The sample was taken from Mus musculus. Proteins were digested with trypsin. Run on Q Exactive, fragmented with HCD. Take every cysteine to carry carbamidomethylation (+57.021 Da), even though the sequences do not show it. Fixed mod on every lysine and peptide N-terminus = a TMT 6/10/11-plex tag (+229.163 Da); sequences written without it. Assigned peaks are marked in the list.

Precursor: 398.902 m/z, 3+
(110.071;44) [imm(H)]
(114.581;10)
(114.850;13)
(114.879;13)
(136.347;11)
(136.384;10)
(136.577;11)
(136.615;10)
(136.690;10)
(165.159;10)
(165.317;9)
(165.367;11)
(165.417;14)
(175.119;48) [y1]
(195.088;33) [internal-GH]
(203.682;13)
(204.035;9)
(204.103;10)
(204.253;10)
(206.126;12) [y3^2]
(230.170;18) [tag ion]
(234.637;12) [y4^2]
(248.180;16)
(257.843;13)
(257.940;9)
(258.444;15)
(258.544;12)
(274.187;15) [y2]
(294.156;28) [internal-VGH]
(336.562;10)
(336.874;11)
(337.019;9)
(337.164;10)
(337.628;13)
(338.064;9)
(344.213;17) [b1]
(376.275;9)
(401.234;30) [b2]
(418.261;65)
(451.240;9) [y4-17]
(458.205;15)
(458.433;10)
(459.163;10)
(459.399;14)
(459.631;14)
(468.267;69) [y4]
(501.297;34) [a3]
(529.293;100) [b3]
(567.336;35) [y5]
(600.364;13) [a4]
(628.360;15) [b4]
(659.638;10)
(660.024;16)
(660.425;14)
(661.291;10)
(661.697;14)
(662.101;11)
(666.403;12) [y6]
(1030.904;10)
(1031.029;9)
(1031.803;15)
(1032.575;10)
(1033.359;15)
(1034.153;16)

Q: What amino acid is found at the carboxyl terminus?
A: Arginine, R.

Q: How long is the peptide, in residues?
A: The peptide has 9 residues.

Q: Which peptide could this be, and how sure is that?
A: NGQVVGHVR 99%

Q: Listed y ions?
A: y1, y2, y3, y4, y5 and y6.

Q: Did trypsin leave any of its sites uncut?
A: It has none.